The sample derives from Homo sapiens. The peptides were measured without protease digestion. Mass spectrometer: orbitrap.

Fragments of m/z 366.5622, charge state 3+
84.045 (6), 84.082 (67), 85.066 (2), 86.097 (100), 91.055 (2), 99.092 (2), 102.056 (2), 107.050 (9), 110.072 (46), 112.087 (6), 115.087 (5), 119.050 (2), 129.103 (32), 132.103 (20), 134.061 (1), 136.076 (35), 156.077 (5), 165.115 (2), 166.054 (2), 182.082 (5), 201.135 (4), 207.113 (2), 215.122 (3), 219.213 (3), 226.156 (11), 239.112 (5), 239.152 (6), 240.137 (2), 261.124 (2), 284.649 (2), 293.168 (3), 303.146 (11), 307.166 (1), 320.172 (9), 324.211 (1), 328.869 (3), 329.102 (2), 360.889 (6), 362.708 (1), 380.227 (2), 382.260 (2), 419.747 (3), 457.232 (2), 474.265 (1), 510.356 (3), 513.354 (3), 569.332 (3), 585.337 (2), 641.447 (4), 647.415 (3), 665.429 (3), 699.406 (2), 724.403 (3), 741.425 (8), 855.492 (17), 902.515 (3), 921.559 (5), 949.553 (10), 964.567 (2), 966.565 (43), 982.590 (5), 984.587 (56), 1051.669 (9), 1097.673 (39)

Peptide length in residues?
Residue count: 8.

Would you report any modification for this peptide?
Nope.

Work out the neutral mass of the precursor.
In daltons, 1096.665, from (m/z − 1.00728) × 3.

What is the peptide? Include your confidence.
* YRHKRPKL: 0.99

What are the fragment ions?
{"86.10": "immonium L/I", "84.08": "immonium K-17", "110.07": "immonium H", "966.57": "b(7)", "1097.67": "parent", "136.08": "immonium Y", "132.10": "y(1)", "303.15": "b(2)-17", "226.16": "int. PK", "949.55": "b(7)-17", "320.17": "b(2)", "741.43": "b(5)", "360.89": "parent-17^3", "112.09": "immonium R-17", "641.45": "y(5)", "510.36": "int. KRPK", "513.35": "y(4)", "724.40": "b(5)-17", "419.75": "b(6)^2", "293.17": "b(4)^2", "585.34": "b(4)", "457.23": "b(3)", "284.65": "b(4)-17^2", "382.26": "int. KRP", "362.71": "b(5)-17^2"}

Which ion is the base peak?
Assignment for m/z 86.097: immonium L/I, i.e. the immonium ion of leucine or isoleucine.

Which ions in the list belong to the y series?
y1, y4 and y5.

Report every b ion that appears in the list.
b2, b3, b4, b5, b6 and b7.